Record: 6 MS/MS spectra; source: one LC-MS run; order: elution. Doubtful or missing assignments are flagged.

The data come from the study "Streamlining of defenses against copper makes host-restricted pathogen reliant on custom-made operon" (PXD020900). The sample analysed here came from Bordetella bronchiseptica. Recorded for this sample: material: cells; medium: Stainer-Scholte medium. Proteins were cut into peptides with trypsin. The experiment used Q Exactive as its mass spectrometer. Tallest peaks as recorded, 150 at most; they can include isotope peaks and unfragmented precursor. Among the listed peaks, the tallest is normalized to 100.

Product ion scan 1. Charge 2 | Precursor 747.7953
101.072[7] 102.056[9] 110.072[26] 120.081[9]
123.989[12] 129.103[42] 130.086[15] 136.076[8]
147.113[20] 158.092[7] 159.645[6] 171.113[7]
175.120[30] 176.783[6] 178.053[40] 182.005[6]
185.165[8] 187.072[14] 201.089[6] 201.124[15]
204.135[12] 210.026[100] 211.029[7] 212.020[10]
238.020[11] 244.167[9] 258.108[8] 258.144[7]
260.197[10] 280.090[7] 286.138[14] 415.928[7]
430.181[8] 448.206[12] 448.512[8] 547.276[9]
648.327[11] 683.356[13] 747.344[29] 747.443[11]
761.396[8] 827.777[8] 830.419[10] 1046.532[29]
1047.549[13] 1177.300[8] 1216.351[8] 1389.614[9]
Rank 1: not identified

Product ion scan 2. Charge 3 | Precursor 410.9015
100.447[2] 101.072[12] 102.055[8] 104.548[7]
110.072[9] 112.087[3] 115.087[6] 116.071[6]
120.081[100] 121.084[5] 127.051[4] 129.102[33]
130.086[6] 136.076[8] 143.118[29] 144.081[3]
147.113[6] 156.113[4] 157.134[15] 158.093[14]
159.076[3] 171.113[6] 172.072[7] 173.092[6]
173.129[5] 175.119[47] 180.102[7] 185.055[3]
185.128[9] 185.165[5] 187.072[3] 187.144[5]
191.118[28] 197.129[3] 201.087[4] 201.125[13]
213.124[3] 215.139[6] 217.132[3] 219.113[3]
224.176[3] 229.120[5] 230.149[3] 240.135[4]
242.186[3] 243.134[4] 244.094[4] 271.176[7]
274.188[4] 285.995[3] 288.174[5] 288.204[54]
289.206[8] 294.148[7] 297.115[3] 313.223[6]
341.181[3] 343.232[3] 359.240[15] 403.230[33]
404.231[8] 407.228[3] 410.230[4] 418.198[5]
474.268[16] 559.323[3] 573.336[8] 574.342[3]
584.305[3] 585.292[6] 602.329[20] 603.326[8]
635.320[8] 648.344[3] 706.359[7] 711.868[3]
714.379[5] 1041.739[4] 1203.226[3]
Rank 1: unidentified

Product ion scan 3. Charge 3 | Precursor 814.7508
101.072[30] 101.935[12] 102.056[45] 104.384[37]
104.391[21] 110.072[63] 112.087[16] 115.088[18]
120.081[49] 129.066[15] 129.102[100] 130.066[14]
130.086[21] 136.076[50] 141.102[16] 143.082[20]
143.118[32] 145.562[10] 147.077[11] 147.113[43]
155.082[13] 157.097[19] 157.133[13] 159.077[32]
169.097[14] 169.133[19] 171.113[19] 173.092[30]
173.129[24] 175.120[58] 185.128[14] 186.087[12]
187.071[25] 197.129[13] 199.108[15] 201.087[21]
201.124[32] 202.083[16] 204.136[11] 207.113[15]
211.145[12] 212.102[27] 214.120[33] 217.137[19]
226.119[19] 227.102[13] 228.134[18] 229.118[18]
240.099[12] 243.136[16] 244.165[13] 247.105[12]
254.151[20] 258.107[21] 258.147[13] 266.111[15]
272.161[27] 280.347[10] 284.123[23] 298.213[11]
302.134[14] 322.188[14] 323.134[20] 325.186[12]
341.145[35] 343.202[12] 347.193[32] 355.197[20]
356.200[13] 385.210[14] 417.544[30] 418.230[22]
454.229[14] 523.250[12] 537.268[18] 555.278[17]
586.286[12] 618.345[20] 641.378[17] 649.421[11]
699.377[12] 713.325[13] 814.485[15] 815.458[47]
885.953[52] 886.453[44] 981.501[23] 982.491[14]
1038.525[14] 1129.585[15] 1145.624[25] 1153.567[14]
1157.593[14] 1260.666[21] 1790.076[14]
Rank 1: EATGITVPGDNKNSGQALASIAAEK
Confidence: 90%
Peaks accounted for:
101.072 immonium Q
102.056 a1
129.102 y1-H2O
130.066 y2-NH3 2+
130.086 y1-NH3
147.113 y1
173.092 a2
201.087 b2
254.151 int VPG
258.147 y2-H2O
272.161 int TGI
284.123 b3-H2O
302.134 b3
341.145 b4-H2O
347.193 y3
355.197 int TVPG
385.210 int IAAE
418.230 y4
454.229 b5-H2O
555.278 b6-H2O
618.345 y6
885.953 y18 2+
886.453 y18 2+ M+1
1145.624 y12

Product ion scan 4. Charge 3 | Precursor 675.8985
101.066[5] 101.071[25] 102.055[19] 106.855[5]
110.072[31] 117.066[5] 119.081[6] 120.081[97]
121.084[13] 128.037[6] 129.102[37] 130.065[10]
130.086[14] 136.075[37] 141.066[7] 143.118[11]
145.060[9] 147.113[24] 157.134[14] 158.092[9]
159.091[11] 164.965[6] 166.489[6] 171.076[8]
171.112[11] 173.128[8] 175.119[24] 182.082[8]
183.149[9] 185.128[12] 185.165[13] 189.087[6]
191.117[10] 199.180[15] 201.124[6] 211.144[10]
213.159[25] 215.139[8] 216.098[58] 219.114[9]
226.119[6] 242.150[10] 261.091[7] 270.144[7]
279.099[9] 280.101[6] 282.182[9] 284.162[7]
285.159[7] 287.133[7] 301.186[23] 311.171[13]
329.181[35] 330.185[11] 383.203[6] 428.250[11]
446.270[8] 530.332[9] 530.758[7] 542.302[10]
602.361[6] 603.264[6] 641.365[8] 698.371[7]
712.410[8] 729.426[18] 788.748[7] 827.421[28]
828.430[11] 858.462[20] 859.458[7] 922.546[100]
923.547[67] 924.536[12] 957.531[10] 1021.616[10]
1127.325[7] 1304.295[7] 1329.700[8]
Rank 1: unidentified
Some peaks fit a peptide that may have been co-isolated: KAQDALAEIQVEGAAGGGLVK (3+, m/z 675.70): y1 147.113, y6 530.332, y9 729.426, b8 827.421, y10 858.462, y11 957.531

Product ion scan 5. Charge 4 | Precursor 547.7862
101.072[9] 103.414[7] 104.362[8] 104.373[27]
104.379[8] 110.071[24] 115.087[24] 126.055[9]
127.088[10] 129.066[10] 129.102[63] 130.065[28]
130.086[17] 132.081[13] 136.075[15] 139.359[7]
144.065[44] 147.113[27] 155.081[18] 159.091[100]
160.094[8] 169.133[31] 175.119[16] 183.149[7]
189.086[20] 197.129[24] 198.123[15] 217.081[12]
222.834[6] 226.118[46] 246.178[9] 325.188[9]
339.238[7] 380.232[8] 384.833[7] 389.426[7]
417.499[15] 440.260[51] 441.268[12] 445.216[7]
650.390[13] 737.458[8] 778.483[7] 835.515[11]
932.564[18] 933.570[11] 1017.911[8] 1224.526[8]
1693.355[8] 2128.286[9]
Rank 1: DTSTHWAASLWPGPLKPPAR
Confidence: 90%
Peaks accounted for:
110.071 immonium H
159.091 immonium W
160.094 immonium W M+1
175.119 y1
189.086 a2
217.081 b2
339.238 int PLK
440.260 y4
441.268 y4 M+1
778.483 y7
835.515 y8
932.564 y9
933.570 y9 M+1

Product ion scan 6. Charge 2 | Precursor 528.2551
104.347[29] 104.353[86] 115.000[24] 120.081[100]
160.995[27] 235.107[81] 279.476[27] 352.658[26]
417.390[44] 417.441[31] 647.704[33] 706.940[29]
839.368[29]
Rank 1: YANTQRM[Oxidation]R
Confidence: 25%
Lower-ranked matches: anything else, 75%
Peaks accounted for:
235.107 b2